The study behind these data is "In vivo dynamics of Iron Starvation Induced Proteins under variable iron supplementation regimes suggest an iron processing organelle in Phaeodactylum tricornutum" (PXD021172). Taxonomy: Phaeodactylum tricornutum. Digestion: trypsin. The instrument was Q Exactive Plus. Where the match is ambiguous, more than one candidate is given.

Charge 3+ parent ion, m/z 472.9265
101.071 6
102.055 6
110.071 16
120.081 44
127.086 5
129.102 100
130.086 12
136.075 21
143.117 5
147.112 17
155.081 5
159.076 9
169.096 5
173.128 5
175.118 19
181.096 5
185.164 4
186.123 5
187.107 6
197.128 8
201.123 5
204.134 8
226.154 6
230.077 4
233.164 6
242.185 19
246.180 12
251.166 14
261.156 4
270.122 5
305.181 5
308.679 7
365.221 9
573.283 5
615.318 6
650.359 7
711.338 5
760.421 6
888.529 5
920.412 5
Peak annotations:
y1 147.112
y2 204.134
y3 305.181
y7 760.421
y1-H2O 129.102
y1-NH3 130.086
y2-NH3 187.107
a2 186.123
Candidates, best first: {"VNDTVKVD[+57.0215]LATGK": "very low", "[+57.0215]-VNDTVKVDLATGK": "very low"}
The fragments leave the site open.
Precursor neutral mass: 1415.758 Da